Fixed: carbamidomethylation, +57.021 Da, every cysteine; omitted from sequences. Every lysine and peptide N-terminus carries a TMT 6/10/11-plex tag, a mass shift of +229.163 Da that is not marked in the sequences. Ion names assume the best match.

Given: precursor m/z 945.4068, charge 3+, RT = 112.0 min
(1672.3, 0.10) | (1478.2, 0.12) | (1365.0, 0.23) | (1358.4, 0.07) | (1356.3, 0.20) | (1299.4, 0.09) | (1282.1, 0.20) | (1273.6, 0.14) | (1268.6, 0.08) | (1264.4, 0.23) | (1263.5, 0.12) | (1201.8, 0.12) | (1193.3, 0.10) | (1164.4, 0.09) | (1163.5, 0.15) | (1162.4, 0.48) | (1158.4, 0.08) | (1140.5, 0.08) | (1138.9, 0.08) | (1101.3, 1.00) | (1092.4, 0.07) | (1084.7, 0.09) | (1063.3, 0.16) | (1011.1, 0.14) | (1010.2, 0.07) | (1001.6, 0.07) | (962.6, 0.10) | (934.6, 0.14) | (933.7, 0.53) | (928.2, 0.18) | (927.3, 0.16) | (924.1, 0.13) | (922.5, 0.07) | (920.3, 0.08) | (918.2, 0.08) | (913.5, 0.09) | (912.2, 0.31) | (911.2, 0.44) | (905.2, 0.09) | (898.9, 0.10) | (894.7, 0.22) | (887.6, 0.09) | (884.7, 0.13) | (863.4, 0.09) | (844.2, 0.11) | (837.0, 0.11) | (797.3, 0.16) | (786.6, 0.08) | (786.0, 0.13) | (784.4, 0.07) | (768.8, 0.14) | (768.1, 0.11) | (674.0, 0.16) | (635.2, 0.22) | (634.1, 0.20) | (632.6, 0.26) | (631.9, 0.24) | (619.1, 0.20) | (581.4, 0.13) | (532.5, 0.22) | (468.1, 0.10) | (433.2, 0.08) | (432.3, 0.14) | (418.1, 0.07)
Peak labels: 432.3 y3 or b5(2+) | 619.1 b3 | 634.1 y5 | 768.8 b12(2+) | 786.6 y13(2+) | 797.3 y6 | 837.0 y14(2+) | 863.4 b5 | 911.2 y7 | 912.2 y7 13C | 962.6 b15(2+) | 1010.2 y8 | 1063.3 b7 | 1101.3 b17(2+) | 1158.4 b18(2+) | 1162.4 b8 | 1163.5 b8 13C | 1201.8 b19(2+) | 1263.5 b9 | 1282.1 b20(2+) | 1299.4 y10 | 1356.3 y11
Sequences that fit:
- CDNPFAEVTTNGCEVNYDSCPR [confident, 99%]
Modified residues: only the fixed ones | Theoretical neutral mass: 2833.1945 Da | Mass error: +1.4 ppm | Share of listed intensity explained: 45% | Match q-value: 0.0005 | Order not shown by the fragments: C1-N3, P4-F5, A6-E7, T10-N11, C13-E14, P21-R22

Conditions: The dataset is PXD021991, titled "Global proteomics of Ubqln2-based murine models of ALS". Organisms in this study: Homo sapiens and Mus musculus. Experimental condition: material: hippocampus; tmt channels: Ubqln2 knockout and wild type littermates mixed; method: TMT10-plex SPS-MS3, Orbitrap Fusion; fraction: 8. The digesting enzyme was trypsin. Peptides were fragmented with CID. MS2 resolution: low (0.5 m/z tolerance).